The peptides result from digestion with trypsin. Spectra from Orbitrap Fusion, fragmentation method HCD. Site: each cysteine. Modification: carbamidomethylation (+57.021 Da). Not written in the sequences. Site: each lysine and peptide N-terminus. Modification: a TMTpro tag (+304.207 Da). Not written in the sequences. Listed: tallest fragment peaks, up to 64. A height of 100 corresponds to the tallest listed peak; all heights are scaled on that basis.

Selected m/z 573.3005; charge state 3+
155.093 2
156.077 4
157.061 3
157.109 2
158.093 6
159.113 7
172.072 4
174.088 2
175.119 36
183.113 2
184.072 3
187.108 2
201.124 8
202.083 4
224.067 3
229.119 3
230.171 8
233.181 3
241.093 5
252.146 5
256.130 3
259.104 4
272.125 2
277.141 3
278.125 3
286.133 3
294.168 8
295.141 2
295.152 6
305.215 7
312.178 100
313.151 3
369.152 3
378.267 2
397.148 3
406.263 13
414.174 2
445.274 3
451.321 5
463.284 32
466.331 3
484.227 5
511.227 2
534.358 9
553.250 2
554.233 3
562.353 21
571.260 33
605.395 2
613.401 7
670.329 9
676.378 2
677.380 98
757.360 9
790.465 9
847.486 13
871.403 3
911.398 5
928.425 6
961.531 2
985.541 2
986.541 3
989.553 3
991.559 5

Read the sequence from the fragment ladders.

Precursor at m/z 573.3005 and 3+, hence neutral mass 1716.880 Da.

y series (read from the C-terminus; start 19.018, water plus a proton):
y1 175.119: +156.101 = R
y2 312.178: +137.059 = H
y4 484.227: +172.049 = a gap that may be D + G (this step gives no order)
y5 571.260: +87.033 = S
y6 670.329: +99.069 = V
y7 757.360: +87.031 = S
y8 871.403: +114.043 = N
y9 928.425: +57.022 = G
Delta (MH+ - last y): 789.46 = a gap, left open

b ladder from the N-terminus, baseline proton = 1.007:
b1 406.263: +405.256 = T with the terminal +304.21
b2 463.284: +57.021 = G
b3 562.353: +99.069 = V
b4 677.380: +115.027 = D
b5 790.465: +113.085 = L/I
b6 847.486: +57.021 = G
b7 961.531: +114.045 = N

Result: TGVDLGNSVS[gap 172.049]HR, incomplete where a mass is shown. Read L as L or I.

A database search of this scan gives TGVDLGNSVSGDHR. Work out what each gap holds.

172.049: GD, 172.048 by calculation
Peptide mass: 1716.872 Da (calculated).

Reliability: 99%
Identified fragments: 312.178 [y2+] | 677.380 [b4+] | 175.119 [y1+] | 571.260 [y5+] | 463.284 [b2+] | 562.353 [b3+] | 406.263 [b1+] | 847.486 [b6+] | 534.358 [a3+] | 757.360 [y7+] | 790.465 [b5+] | 670.329 [y6+] | 294.168 [y2-H2O+] | 201.124 [internal DL-CO] | 159.113 [internal SV-CO] | 305.215 [intact tag] | 928.425 [y9+] | 295.152 [y2-NH3+] | 158.093 [y1-NH3+] | 911.398 [y9-NH3+] | 241.093 [internal GNS-H2O] | 484.227 [y4+] | 172.072 [internal GN] | 202.083 [internal NS] | 259.104 [internal GNS] | 871.403 [y8+] | 229.119 [internal DL] | 554.233 [y5-NH3+] | 445.274 [b2-H2O+] | 397.148 [internal SGDH] | 286.133 [y5++] | 184.072 [internal NS-H2O] | 272.125 [internal GVD] | 553.250 [y5-H2O+] | 157.109 [y1-H2O+] | 187.108 [internal SV] | 378.267 [a1+] | 961.531 [b7+] | 174.088 [internal NS-CO]